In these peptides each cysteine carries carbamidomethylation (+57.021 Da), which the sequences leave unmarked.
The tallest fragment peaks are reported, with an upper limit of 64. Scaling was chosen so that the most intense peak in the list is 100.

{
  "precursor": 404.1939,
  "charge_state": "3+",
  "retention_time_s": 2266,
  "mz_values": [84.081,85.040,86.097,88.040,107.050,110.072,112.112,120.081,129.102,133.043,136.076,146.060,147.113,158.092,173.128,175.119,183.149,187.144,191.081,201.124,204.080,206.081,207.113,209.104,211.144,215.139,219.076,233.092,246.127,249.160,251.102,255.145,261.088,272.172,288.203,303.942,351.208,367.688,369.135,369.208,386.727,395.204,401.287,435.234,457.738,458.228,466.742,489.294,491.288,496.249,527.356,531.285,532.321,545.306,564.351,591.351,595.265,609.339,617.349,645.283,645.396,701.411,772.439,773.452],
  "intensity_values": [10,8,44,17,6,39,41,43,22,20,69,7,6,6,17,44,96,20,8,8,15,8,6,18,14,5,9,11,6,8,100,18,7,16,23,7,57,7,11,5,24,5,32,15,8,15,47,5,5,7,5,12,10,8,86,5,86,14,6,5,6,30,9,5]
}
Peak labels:
175.119: y1
288.203: y2
401.287: y3
564.351: y4
701.411: y5
351.208: y5++
386.727: y6++
466.742: y7++
158.092: y1-NH3
458.228: y7-NH3++
261.088: b2-H2O
88.040: a1
251.102: a2
209.104: int(AH)
369.135: int(CAH)
86.097: imm L/I
110.072: imm H
133.043: imm C(cam)
136.076: imm Y
Ranking:
#1 DYCAHYLIR	secure, 99%
Theoretical neutral mass: 1209.5601 Da
Intensity explained: 52%
Bond coverage: 7 of 8
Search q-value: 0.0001
Taxon: Mus musculus
Measured neutral mass: 1209.560 Da

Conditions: Source organism: Mus musculus. The peptides result from digestion with trypsin. The peptide ions were fragmented by HCD; the mass spectrometer was Q Exactive HF.